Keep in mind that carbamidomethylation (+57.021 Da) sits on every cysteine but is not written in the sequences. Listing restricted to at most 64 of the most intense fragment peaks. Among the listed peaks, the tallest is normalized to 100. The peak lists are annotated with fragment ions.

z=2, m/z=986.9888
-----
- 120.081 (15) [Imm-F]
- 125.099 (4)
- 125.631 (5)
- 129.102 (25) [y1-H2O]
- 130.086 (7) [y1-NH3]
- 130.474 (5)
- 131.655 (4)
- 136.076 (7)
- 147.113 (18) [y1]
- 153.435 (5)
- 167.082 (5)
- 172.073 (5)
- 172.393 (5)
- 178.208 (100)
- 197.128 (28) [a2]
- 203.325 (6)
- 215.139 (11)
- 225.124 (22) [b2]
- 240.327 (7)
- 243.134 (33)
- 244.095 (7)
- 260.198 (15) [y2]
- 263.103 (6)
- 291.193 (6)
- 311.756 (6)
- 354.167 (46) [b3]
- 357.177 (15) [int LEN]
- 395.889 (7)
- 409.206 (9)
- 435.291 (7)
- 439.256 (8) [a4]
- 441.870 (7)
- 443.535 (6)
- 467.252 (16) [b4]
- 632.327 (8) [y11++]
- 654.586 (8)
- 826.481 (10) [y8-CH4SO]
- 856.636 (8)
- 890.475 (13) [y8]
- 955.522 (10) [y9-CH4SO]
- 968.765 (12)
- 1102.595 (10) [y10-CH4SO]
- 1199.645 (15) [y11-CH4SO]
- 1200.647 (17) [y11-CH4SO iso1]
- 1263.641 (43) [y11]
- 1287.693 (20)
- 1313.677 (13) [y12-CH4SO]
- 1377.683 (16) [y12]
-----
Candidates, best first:
1) [-18.0106]-EIELENPFENM[+15.9949]GAQLLK	99%
PTMs: cyclisation to pyroglutamate on the N-terminus and oxidation on M11 | Formula: C87H137N21O29S | Intensity explained: 54% | Order not shown by the fragments: E1-I2, P7-E9, N10-L15

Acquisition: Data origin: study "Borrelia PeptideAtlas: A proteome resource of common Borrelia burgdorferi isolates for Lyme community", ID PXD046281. Species sampled: Borreliella burgdorferi. Experimental condition: run type: fraction series; strain: B31-5A4; extract: total proteome, high pH reversed-phase fractionation; fraction: fraction 2.